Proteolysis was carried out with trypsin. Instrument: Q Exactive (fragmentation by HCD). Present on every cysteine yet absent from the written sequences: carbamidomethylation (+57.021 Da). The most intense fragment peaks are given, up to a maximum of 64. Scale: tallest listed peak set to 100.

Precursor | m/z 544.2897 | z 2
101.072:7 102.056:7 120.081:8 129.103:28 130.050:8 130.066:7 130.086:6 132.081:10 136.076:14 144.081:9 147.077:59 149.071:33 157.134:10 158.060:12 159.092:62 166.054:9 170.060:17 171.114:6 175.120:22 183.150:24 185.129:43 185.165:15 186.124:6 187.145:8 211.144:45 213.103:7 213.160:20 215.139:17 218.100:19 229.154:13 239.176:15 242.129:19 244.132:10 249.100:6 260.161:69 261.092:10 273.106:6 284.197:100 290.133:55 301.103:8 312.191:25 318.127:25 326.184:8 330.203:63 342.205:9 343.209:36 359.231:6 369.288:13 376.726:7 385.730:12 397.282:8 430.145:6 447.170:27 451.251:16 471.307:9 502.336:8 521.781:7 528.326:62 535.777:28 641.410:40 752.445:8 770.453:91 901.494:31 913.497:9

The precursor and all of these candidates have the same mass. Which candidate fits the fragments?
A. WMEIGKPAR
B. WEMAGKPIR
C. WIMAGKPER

Candidate A, WMEIGKPAR. Tally of matched b and y ions: 11 for A, 5 for B and 3 for C.

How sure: 0.99
Annotation: 175.120: y1 +R, 343.209: y3 +PA, 471.307: y4 +K, 528.326: y5 +G, 641.410: y6 +I, 770.453: y7 +E, 385.730: y7^2, 901.494: y8 +M, 451.251: y8^2, 318.127: b2 +WM, 447.170: b3 +E, 326.184: y3-17, 752.445: y7-18, 376.726: y7-18^2, 290.133: a2, 535.777: precursor-17^2, 102.056: immonium E, 159.092: immonium W